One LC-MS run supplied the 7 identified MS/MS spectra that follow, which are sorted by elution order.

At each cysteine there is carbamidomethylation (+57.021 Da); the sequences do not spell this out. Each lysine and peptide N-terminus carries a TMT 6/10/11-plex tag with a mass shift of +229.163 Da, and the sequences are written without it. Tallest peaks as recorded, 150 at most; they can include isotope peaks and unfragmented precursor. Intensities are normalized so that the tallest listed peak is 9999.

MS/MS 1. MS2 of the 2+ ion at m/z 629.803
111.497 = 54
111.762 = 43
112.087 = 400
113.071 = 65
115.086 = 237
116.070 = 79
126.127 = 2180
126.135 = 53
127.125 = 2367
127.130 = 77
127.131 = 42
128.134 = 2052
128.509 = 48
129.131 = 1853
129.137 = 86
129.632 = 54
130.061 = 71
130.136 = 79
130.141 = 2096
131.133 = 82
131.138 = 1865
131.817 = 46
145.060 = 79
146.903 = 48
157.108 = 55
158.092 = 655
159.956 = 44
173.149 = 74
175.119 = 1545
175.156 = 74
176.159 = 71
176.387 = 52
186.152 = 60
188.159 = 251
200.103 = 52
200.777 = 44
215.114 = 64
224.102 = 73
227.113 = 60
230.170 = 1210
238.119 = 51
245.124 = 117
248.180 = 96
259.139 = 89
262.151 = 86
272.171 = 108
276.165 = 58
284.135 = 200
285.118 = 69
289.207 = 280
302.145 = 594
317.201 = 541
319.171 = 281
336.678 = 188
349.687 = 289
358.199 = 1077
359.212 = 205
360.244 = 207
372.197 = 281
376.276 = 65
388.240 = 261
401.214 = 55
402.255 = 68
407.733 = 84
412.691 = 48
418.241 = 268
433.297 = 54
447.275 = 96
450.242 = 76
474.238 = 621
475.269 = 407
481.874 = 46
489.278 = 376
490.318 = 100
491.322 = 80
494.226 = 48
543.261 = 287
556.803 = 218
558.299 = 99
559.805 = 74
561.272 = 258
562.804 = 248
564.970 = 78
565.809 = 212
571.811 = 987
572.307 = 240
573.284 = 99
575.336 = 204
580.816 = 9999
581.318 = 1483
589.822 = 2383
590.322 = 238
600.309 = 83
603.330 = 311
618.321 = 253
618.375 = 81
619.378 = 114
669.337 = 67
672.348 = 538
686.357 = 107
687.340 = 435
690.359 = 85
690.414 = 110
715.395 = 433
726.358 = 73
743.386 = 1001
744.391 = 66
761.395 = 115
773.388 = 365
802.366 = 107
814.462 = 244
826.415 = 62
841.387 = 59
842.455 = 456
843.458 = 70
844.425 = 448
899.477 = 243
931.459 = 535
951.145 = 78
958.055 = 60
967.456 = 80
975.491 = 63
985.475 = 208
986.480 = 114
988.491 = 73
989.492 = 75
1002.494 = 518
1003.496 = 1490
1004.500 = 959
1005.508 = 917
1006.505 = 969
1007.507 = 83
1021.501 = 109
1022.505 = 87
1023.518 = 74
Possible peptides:
#1 SASQS(+79.97)AVGSR: 99%
Assignments: imm. R-NH3 at 112.09; reporter ion at 126.13; reporter ion at 126.14; reporter ion at 127.13; reporter ion at 127.13; reporter ion at 127.13; reporter ion at 128.13; reporter ion at 129.13; reporter ion at 129.14; reporter ion at 130.14; reporter ion at 130.14; reporter ion at 131.13; reporter ion at 131.14; internal-GS at 145.06; y1-H2O at 157.11; y1-NH3 at 158.09; y1 at 175.12; cleaved tag at 230.17; y2-NH3 at 245.12; y2 at 262.15; a1 at 289.21; y3-NH3 at 302.15; b1 at 317.20; y3 at 319.17; a2 at 360.24; b2 at 388.24; y4-NH3 at 401.21; y4 at 418.24; a3 at 447.28; b3 at 475.27; y5 at 489.28; y6-H3PO4 at 558.30; a4 at 575.34; precursor-H3PO4++ at 580.82; precursor-H3PO4++ isotope at 581.32; b4 at 603.33; b5-H3PO4 at 672.35; y7-H3PO4 at 686.36; b6-H3PO4 at 743.39; b6-H3PO4 isotope at 744.39; y8-H3PO4 at 773.39; b7-H3PO4 at 842.46; b7-H3PO4 isotope at 843.46; y9-H3PO4 at 844.43; b8-H3PO4 at 899.48

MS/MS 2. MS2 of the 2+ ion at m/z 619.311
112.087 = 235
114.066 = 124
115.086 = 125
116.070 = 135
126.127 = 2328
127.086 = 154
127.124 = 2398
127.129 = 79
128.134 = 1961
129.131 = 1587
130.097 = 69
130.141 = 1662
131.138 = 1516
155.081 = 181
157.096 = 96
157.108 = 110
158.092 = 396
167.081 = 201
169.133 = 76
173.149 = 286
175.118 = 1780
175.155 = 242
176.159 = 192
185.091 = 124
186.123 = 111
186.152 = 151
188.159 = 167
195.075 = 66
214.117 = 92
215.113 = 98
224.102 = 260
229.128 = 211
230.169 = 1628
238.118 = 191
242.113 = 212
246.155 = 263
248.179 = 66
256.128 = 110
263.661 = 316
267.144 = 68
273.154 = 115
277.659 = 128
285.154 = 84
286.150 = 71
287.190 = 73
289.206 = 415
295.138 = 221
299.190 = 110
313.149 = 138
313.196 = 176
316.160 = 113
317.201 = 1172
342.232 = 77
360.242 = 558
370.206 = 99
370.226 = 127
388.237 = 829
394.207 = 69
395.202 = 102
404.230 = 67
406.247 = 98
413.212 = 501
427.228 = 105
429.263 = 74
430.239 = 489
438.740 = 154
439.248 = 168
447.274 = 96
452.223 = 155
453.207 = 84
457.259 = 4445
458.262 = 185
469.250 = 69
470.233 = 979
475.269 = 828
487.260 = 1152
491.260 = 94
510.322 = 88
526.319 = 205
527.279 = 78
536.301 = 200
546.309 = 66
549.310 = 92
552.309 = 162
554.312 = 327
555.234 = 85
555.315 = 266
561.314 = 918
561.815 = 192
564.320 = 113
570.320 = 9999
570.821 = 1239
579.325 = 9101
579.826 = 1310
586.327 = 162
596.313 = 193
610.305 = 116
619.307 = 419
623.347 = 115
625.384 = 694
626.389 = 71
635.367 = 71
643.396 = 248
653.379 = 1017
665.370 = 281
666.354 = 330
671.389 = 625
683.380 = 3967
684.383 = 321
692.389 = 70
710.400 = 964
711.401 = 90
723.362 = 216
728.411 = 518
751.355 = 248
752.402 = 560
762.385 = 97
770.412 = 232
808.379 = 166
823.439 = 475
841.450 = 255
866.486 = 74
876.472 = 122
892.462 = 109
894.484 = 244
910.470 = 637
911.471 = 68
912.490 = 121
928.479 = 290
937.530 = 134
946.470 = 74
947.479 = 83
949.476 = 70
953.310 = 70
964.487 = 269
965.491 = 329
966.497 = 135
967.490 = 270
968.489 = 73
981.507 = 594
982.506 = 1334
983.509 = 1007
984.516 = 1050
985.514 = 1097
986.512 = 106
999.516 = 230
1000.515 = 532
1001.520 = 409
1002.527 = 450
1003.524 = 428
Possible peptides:
#1 SAS(+79.97)PVGPSAR: 98%
Assignments: imm. R-NH3 at 112.09; reporter ion at 126.13; internal-GP-CO at 127.09; reporter ion at 127.12; reporter ion at 127.13; reporter ion at 128.13; reporter ion at 129.13; reporter ion at 130.14; reporter ion at 131.14; internal-GP at 155.08; internal-VG at 157.10; y1-H2O at 157.11; y1-NH3 at 158.09; internal-PS-H2O at 167.08; y1 at 175.12; internal-PS at 185.09; internal-GPS-H2O at 224.10; y2-NH3 at 229.13; cleaved tag at 230.17; internal-PSA-H2O at 238.12; internal-GPS at 242.11; y2 at 246.16; internal-PSA at 256.13; y6-NH3++ at 285.15; a1 at 289.21; internal-GPSA at 313.15; y3-NH3 at 316.16; b1 at 317.20; a2 at 360.24; b2-H2O at 370.23; b2 at 388.24; y4-NH3 at 413.21; y4 at 430.24; b3-H3PO4 at 457.26; b3-H3PO4 isotope at 458.26; y5-H2O at 469.25; y5-NH3 at 470.23; y5 at 487.26; b4-H3PO4 at 554.31; b3 at 555.23; precursor-H3PO4++ at 570.32; precursor-H3PO4++ isotope at 570.82; y6 at 586.33; precursor-H2O++ at 610.31; precursor++ at 619.31; b5-H3PO4 at 653.38; y7-H2O at 665.37; y7-NH3 at 666.35; y7 at 683.38; y7 isotope at 684.38; b6-H3PO4 at 710.40; b6-H3PO4 isotope at 711.40; a5 at 723.36; b5 at 751.36; y8-H3PO4 at 752.40; b6 at 808.38; y9-H3PO4 at 823.44; b8-H3PO4 at 894.48

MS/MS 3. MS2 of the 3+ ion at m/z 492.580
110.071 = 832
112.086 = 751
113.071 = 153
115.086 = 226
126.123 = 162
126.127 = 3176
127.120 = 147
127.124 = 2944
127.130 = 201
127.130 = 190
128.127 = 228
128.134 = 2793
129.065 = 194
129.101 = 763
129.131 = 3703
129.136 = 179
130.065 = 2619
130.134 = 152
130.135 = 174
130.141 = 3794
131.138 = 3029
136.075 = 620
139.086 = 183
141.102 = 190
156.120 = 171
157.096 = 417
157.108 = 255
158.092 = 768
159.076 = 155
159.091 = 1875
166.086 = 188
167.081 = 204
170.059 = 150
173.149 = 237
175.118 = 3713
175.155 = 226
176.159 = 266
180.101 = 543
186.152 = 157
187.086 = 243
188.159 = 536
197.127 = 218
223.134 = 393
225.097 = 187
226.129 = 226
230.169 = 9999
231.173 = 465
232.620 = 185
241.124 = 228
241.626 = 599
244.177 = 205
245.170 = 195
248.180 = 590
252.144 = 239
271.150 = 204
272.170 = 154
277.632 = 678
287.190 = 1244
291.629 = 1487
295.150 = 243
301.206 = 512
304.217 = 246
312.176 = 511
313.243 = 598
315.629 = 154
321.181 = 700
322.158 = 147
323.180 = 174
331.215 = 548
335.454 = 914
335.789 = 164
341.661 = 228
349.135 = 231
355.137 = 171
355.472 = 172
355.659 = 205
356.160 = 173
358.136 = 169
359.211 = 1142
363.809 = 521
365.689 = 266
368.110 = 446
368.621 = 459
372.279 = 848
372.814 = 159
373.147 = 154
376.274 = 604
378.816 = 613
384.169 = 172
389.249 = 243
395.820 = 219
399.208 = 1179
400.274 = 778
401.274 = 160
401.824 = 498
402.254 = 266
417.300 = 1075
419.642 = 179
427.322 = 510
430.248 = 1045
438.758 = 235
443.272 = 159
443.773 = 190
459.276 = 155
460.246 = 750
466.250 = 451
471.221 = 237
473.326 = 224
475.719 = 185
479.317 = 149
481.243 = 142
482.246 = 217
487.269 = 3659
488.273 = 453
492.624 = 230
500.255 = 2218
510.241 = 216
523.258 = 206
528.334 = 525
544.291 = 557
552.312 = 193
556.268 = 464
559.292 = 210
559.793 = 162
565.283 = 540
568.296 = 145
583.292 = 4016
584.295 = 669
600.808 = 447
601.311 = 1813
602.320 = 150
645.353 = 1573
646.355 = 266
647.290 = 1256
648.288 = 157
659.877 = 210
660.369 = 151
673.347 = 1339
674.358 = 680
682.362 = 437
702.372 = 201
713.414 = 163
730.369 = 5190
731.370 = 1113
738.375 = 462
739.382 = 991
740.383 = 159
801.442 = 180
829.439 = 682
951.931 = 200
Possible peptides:
#1 EAGWGVM(+15.99)TSHR: 99%
Assignments: imm. H at 110.07; imm. R-NH3 at 112.09; reporter ion at 126.12; reporter ion at 126.13; reporter ion at 127.12; reporter ion at 127.12; reporter ion at 127.13; reporter ion at 127.13; reporter ion at 128.13; reporter ion at 128.13; reporter ion at 129.13; reporter ion at 129.14; reporter ion at 130.13; reporter ion at 130.14; reporter ion at 130.14; reporter ion at 131.14; y1-H2O at 157.11; y1-NH3 at 158.09; imm. W at 159.09; y1 at 175.12; cleaved tag at 230.17; cleaved tag isotope at 231.17; y4-H2O++ at 241.63; y2-NH3 at 295.15; y2 at 312.18; a1 at 331.22; b1 at 359.21; y3 at 399.21; a2 at 402.25; b2 at 430.25; a3 at 459.28; y4-H2O at 482.25; b3 at 487.27; b3 isotope at 488.27; y4 at 500.26; y5-CH4SO at 583.29; y5-CH4SO isotope at 584.30; a4 at 645.35; a4 isotope at 646.36; y5 at 647.29; y5 isotope at 648.29; b4 at 673.35; y6-CH4SO at 682.36; a5 at 702.37; b5 at 730.37; b5 isotope at 731.37; y7-CH4SO at 739.38; y7-CH4SO isotope at 740.38; a6 at 801.44; b6 at 829.44

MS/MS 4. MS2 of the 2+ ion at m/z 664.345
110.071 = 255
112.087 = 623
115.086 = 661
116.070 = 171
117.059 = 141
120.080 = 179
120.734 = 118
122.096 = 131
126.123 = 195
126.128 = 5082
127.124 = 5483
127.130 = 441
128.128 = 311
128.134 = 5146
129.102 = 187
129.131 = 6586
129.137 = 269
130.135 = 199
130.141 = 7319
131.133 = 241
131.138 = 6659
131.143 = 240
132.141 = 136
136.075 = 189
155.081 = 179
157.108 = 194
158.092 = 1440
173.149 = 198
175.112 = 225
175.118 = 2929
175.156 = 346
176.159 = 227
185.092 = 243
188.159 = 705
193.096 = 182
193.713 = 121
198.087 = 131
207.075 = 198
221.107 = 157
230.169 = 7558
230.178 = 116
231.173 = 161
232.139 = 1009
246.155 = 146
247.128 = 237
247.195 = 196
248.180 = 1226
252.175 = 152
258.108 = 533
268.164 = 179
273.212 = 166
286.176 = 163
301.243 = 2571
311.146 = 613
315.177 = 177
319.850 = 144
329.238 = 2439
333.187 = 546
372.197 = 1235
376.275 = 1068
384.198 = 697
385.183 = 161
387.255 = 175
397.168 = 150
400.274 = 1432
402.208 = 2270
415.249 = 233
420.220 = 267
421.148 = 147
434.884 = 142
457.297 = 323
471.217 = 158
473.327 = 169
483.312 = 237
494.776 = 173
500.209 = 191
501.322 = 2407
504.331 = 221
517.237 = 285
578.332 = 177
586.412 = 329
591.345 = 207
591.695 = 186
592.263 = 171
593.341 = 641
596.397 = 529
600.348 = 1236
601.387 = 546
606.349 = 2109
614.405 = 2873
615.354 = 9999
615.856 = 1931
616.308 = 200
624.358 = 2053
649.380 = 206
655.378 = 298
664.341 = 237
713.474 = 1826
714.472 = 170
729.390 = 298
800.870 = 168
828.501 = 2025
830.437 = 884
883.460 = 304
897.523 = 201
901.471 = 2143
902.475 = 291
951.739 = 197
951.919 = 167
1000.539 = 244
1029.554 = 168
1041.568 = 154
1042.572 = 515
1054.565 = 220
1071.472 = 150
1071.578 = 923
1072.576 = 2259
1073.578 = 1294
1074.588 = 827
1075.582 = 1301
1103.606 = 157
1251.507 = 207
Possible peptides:
#1 VATLVDS(+79.97)TGR: 98%
Assignments: imm. R-NH3 at 112.09; reporter ion at 126.12; reporter ion at 126.13; reporter ion at 127.12; reporter ion at 127.13; reporter ion at 128.13; reporter ion at 128.13; reporter ion at 129.13; reporter ion at 129.14; reporter ion at 130.14; reporter ion at 130.14; reporter ion at 131.13; reporter ion at 131.14; reporter ion at 131.14; reporter ion isotope at 132.14; y1-H2O at 157.11; y1-NH3 at 158.09; y1 at 175.12; cleaved tag at 230.17; cleaved tag isotope at 231.17; y2 at 232.14; internal-ATL-H2O at 268.16; internal-ATL at 286.18; a1 at 301.24; y3-H2O at 315.18; b1 at 329.24; y3 at 333.19; b2 at 400.27; y4-H3PO4 at 402.21; a3 at 473.33; b3-H2O at 483.31; b3 at 501.32; y5-H3PO4 at 517.24; a4 at 586.41; b4-H2O at 596.40; b4 at 614.41; precursor-H3PO4++ at 615.35; precursor-H3PO4++ isotope at 615.86; y6-H3PO4 at 616.31; precursor++ at 664.34; b5 at 713.47; b5 isotope at 714.47; y7-H3PO4 at 729.39; b6 at 828.50; y8-H3PO4 at 830.44; b7-H3PO4 at 897.52; y9-H3PO4 at 901.47; y9-H3PO4 isotope at 902.48

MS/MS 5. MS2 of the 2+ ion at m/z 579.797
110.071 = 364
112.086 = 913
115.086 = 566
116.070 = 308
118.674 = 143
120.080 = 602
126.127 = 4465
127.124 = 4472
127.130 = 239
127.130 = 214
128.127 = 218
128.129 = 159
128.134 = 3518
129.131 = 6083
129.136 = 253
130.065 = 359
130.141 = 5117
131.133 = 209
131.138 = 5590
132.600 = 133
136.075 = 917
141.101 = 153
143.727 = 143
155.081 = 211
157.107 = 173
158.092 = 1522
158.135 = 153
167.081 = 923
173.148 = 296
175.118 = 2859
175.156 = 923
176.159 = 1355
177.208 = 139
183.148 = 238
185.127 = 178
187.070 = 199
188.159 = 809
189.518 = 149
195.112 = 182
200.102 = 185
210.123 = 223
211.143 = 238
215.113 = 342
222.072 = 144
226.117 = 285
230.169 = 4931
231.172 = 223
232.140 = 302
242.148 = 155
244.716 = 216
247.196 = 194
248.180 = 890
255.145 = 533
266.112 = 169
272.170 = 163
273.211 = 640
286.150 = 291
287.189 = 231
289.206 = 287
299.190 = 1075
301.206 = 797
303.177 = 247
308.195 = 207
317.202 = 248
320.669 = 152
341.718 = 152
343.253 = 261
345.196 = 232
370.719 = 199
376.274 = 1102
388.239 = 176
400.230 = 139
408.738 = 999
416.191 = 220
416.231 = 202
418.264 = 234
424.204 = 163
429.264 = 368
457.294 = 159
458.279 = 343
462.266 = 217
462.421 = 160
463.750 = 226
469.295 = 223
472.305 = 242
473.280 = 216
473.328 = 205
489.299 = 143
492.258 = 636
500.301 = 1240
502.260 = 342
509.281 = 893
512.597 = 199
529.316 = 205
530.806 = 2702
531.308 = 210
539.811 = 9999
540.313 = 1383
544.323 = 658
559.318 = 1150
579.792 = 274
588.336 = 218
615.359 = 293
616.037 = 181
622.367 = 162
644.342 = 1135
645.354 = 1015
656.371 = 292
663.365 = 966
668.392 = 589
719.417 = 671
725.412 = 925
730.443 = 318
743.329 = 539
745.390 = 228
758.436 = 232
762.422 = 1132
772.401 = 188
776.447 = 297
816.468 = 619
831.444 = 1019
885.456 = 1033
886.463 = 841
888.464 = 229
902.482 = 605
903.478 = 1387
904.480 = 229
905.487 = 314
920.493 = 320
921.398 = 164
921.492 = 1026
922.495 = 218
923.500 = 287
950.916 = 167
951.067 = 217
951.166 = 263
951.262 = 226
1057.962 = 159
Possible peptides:
#1 S(+79.97)FAAGLAGR: 99%
Assignments: imm. R-NH3 at 112.09; imm. F at 120.08; reporter ion at 126.13; reporter ion at 127.12; reporter ion at 127.13; reporter ion at 127.13; reporter ion at 128.13; reporter ion at 128.13; reporter ion at 128.13; reporter ion at 129.13; reporter ion at 129.14; reporter ion at 130.14; reporter ion at 131.13; reporter ion at 131.14; y1-H2O at 157.11; y1-NH3 at 158.09; y1 at 175.12; y2-NH3 at 215.11; cleaved tag at 230.17; cleaved tag isotope at 231.17; y2 at 232.14; y3-NH3 at 286.15; y3 at 303.18; y5 at 473.28; precursor-H3PO4++ at 530.81; precursor-H3PO4++ isotope at 531.31; y6 at 544.32; precursor++ at 579.79; b4-H3PO4 at 588.34; y7 at 615.36; b5-H3PO4 at 645.35; b5 at 743.33; y8-NH3 at 745.39; b6-H3PO4 at 758.44; y8 at 762.42

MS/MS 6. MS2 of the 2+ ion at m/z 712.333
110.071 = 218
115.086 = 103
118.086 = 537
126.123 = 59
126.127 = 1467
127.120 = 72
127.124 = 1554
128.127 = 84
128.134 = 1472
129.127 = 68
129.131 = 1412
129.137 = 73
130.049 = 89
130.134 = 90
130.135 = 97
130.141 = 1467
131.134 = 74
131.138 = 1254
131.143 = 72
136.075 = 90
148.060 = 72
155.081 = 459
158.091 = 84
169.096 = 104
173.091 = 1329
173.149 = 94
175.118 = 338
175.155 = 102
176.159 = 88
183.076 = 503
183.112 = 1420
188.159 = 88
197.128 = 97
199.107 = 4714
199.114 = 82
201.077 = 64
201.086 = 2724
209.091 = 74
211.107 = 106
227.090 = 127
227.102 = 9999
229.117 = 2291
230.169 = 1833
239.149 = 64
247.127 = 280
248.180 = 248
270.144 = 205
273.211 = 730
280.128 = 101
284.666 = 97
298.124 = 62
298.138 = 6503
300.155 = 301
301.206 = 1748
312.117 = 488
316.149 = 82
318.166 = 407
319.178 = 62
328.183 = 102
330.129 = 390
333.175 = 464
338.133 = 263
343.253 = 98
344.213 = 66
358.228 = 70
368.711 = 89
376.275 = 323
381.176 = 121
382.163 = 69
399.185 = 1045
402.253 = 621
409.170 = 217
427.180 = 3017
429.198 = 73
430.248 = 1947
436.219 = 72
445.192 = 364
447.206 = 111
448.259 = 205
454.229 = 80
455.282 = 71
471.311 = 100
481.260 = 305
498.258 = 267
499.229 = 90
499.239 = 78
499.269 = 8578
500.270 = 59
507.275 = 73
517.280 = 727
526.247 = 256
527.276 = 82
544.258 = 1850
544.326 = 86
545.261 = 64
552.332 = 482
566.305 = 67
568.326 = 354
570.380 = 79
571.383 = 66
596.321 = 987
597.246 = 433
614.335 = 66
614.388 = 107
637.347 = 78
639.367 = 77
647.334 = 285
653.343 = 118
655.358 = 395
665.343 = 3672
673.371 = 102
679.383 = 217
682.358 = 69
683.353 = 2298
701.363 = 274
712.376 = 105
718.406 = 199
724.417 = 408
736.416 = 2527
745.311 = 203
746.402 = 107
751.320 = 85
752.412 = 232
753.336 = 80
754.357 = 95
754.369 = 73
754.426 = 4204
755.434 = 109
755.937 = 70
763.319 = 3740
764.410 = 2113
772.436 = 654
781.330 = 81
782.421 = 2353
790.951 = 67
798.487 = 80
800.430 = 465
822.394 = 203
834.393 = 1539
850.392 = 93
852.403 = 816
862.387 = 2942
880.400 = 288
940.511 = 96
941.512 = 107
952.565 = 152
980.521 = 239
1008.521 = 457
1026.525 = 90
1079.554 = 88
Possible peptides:
#1 AES(+79.97)PSVPEAEV: 99%
Assignments: y1 at 118.09; reporter ion at 126.12; reporter ion at 126.13; reporter ion at 127.12; reporter ion at 127.12; reporter ion at 128.13; reporter ion at 128.13; reporter ion at 129.13; reporter ion at 129.13; reporter ion at 129.14; reporter ion at 130.13; reporter ion at 130.14; reporter ion at 130.14; reporter ion at 131.13; reporter ion at 131.14; reporter ion at 131.14; y2-H2O at 229.12; cleaved tag at 230.17; y2 at 247.13; a1 at 273.21; internal-PEA-H2O at 280.13; internal-PEA at 298.14; y3-H2O at 300.16; b1 at 301.21; internal-EAE-H2O at 312.12; y3 at 318.17; internal-EAE at 330.13; a2 at 402.25; internal-PEAE at 427.18; y4-H2O at 429.20; b2 at 430.25; y4 at 447.21; b3-H3PO4 at 499.27; b3-H3PO4 isotope at 500.27; y5-H2O at 526.25; y5 at 544.26; y5 isotope at 545.26; b4-H3PO4 at 596.32; b3 at 597.25; b5-H3PO4 at 683.35; a5 at 753.34; b5-H2O at 763.32; b5 at 781.33; b6-H3PO4 at 782.42; a6 at 852.40; b6-H2O at 862.39; b6 at 880.40; b8-H3PO4 at 1008.52; b9-H3PO4 at 1079.55

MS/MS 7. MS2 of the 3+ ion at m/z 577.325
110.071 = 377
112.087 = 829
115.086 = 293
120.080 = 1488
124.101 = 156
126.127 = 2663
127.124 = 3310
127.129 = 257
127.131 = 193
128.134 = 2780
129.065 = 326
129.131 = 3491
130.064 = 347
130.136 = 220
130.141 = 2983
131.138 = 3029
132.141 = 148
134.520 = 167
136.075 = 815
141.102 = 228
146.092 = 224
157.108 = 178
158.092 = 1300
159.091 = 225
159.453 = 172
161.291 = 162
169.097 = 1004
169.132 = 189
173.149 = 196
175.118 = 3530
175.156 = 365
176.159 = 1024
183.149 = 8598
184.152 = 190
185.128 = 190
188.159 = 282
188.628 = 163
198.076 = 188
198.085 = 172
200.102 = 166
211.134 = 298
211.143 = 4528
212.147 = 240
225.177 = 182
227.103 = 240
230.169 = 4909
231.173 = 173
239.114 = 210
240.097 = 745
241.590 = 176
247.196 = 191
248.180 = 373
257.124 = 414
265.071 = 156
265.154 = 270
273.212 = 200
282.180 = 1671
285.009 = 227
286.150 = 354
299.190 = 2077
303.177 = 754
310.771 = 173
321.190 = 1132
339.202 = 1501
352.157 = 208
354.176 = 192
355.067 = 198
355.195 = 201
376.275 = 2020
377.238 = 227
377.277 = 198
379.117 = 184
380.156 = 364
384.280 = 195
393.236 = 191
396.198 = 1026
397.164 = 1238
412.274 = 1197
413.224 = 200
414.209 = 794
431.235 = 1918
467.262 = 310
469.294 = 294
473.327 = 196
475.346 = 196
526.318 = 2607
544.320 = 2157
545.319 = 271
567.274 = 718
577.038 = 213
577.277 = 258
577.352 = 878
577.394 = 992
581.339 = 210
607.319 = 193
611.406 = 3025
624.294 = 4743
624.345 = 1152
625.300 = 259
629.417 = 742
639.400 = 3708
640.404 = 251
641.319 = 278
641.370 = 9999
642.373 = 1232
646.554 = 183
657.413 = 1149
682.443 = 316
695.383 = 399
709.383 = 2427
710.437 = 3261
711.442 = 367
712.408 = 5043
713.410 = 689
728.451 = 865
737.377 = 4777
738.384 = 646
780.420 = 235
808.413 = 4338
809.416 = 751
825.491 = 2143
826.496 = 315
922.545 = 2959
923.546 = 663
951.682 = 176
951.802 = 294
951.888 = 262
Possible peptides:
#1 S(+79.97)IGGLAPLAPIQQR: 99%
Assignments: imm. R-NH3 at 112.09; reporter ion at 126.13; reporter ion at 127.12; reporter ion at 127.13; reporter ion at 127.13; reporter ion at 128.13; reporter ion at 129.13; reporter ion at 130.14; reporter ion at 130.14; reporter ion at 131.14; reporter ion isotope at 132.14; internal-AP-CO at 141.10; y1-H2O at 157.11; y1-NH3 at 158.09; internal-AP at 169.10; y1 at 175.12; internal-PL-CO at 183.15; internal-PL-CO isotope at 184.15; internal-LA at 185.13; internal-PL at 211.14; internal-PL isotope at 212.15; cleaved tag at 230.17; cleaved tag isotope at 231.17; internal-QQ at 257.12; internal-LAP at 282.18; y2-NH3 at 286.15; y2 at 303.18; y5++ at 321.19; internal-PIQ at 339.20; b1 at 397.16; b2-H3PO4 at 412.27; y3-H2O at 413.22; y3-NH3 at 414.21; y3 at 431.24; internal-PIQQ at 467.26; b3-H3PO4 at 469.29; b4-H3PO4 at 526.32; y4 at 544.32; y4 isotope at 545.32; b3 at 567.27; b4 at 624.29; y5-NH3 at 624.35; b4 isotope at 625.30; b5-H3PO4 at 639.40; b5-H3PO4 isotope at 640.40; y5 at 641.37; y5 isotope at 642.37; y6-NH3 at 695.38; a5 at 709.38; b6-H3PO4 at 710.44; b6-H3PO4 isotope at 711.44; y6 at 712.41; y6 isotope at 713.41; b5 at 737.38; b5 isotope at 738.38; a6 at 780.42; b6 at 808.41; b6 isotope at 809.42; y7 at 825.49; y7 isotope at 826.50; y8 at 922.55; y8 isotope at 923.55

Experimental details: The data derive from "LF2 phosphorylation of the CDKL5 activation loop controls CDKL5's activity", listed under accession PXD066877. Derived from Chlamydomonas reinhardtii. The digesting enzyme was trypsin. Which fragmentation method? HCD.